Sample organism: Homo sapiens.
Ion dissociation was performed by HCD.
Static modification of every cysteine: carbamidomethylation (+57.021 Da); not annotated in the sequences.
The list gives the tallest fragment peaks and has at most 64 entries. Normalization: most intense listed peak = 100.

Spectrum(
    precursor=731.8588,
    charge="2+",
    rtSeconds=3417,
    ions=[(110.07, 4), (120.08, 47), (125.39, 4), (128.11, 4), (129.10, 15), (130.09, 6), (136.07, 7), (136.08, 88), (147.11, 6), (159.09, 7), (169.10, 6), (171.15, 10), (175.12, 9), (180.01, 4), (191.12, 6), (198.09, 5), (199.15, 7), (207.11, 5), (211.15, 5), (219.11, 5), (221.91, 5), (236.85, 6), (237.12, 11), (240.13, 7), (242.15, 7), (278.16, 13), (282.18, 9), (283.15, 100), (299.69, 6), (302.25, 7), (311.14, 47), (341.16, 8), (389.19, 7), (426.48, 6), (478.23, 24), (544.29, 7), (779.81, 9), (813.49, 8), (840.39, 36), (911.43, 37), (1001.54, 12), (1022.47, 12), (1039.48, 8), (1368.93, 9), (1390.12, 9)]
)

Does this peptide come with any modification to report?
No, none to report.

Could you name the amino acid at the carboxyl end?
K (lysine).

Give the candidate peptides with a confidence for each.
FYLQAGSAFAEMK, firm, 99%

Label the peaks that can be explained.
a2 = 283.15 | imm(Y) = 136.08 | b2 = 311.14 | imm(F) = 120.08 | y9 = 911.43 | y8 = 840.39 | y4 = 478.23 | y1-H2O = 129.10 | y2 = 278.16 | y10-NH3 = 1022.47 | y10 = 1039.48 | int LQ = 242.15 | y3-H2O = 389.19 | y1 = 147.11 | int AF-CO = 191.12 | y1-NH3 = 130.09 | int AF = 219.11

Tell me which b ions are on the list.
b2.